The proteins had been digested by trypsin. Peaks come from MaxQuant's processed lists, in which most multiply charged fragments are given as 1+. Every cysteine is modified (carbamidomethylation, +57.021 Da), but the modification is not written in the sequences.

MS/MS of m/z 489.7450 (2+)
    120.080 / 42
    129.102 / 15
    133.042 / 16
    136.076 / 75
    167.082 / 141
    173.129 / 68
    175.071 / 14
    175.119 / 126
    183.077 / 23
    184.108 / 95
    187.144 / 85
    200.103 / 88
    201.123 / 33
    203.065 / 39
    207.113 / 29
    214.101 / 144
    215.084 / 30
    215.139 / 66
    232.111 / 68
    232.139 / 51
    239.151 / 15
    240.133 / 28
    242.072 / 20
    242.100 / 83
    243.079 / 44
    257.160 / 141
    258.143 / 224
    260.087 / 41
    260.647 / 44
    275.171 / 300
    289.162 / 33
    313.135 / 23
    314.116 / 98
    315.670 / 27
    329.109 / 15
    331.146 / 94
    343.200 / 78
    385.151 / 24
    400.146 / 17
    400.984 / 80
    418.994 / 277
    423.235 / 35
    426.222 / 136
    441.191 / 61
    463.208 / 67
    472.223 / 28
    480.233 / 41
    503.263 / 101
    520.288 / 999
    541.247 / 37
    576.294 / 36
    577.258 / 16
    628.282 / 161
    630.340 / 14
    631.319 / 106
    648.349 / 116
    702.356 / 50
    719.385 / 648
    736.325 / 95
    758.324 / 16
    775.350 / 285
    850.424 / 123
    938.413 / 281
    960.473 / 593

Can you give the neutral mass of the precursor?
977.475 Da, the result of (m/z minus 1.00728) times 2.

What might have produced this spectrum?
QMAQPFTR
Posterior probability: 99%

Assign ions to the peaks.
immonium F: 120.080
y1: 175.119
int(AQ): 200.103
a2: 232.111
b2-NH3: 243.079
y4++: 260.647
b3-H2O: 313.135
b3-NH3: 314.116
y5-H2O++: 315.670
b3: 331.146
y3: 423.235
b4-H2O: 441.191
y4-NH3: 503.263
y4: 520.288
y5-H2O: 630.340
y5-NH3: 631.319
y5: 648.349
y6-NH3: 702.356
y6: 719.385
y7: 850.424